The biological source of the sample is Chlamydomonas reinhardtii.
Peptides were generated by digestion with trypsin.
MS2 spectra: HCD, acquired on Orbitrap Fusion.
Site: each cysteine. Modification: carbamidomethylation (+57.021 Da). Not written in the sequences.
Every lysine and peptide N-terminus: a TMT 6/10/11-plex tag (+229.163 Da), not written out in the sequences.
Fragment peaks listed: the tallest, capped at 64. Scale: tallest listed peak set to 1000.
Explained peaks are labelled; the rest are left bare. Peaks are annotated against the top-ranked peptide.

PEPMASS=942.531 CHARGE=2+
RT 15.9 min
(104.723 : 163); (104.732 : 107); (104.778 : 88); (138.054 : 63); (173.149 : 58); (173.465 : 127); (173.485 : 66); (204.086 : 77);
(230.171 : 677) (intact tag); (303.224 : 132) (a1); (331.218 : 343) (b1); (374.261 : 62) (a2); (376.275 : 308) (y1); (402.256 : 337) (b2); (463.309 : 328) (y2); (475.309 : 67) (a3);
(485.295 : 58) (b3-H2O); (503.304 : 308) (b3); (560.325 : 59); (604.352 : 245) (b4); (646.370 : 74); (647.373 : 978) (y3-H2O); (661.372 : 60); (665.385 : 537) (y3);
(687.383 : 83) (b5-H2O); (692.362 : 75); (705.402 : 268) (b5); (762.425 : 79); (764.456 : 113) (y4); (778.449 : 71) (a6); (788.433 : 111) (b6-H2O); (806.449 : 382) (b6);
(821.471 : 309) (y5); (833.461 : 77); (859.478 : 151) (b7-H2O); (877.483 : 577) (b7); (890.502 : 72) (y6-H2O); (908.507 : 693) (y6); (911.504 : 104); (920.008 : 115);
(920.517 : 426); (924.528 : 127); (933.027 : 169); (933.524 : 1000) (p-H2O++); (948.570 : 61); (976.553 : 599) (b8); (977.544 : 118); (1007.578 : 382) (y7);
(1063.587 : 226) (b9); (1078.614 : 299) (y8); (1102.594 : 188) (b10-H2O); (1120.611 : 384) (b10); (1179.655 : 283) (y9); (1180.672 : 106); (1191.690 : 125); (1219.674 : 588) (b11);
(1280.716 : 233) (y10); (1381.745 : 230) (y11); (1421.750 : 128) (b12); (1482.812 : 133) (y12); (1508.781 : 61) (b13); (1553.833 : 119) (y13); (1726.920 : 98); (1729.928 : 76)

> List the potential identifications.
TATTTTAVSGVW[Oxidation]SK, probability 90%

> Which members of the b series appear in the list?
b1, b2, b3, b4, b5, b6, b7, b8, b9, b10, b11, b12 and b13.

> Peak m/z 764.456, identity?
m/z 764.456, ion y4, the last 4 residues (VWSK), charge 1+.